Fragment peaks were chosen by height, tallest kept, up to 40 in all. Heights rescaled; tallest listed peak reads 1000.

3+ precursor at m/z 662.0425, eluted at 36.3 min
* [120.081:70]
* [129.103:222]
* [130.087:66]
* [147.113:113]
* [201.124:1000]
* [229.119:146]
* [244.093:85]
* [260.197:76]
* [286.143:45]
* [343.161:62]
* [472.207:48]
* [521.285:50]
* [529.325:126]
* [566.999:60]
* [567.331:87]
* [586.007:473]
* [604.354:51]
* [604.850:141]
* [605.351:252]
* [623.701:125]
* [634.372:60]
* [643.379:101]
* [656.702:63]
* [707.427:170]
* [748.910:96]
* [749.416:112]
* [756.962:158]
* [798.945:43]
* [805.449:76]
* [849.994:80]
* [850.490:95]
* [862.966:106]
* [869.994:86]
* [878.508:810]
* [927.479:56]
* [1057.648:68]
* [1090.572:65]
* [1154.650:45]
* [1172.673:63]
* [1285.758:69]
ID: DIGGEVKLDSLERALQLK [0.99]
PTMs: none
Calculated monoisotopic mass: 1983.1001 Da
Precursor mass error: +2.8 ppm
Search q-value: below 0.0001
Neutral mass: 1983.106 Da
Residues whose order the peaks leave open: S10-L15
Annotated peaks:
* [120.081:70] ?
* [129.103:222] y1-H2O
* [130.087:66] y1-NH3
* [147.113:113] y1
* [201.124:1000] a2
* [229.119:146] b2
* [244.093:85] internal GGE
* [260.197:76] y2
* [286.143:45] b3
* [343.161:62] b4
* [472.207:48] b5
* [521.285:50] ?
* [529.325:126] y9^2+
* [566.999:60] y15^3+
* [567.331:87] y15^3+ isotope
* [586.007:473] y16^3+
* [604.354:51] ?
* [604.850:141] ?
* [605.351:252] ?
* [623.701:125] y17^3+
* [634.372:60] y11-H2O^2+
* [643.379:101] y11^2+
* [656.702:63] ?
* [707.427:170] y12^2+
* [748.910:96] ?
* [749.416:112] ?
* [756.962:158] y13^2+
* [798.945:43] b15^2+
* [805.449:76] ?
* [849.994:80] y15^2+
* [850.490:95] y15^2+ isotope
* [862.966:106] b16^2+
* [869.994:86] y16-NH3^2+
* [878.508:810] y16^2+
* [927.479:56] b9
* [1057.648:68] y9
* [1090.572:65] ?
* [1154.650:45] y10-H2O
* [1172.673:63] y10
* [1285.758:69] y11

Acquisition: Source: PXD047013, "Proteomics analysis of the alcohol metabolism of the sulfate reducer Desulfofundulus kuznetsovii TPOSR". The biological source of the sample is Desulfofundulus sp. TPOSR. The sample: strain: TPOSR (DSM 110707); genome: GCF_011393055.1; material: cells; treatment: lactate (20 mM) as electron donor; time: mid-exponential phase. Protease: trypsin. Mass spectrometer: Orbitrap Exploris 480. Fragmentation method: HCD.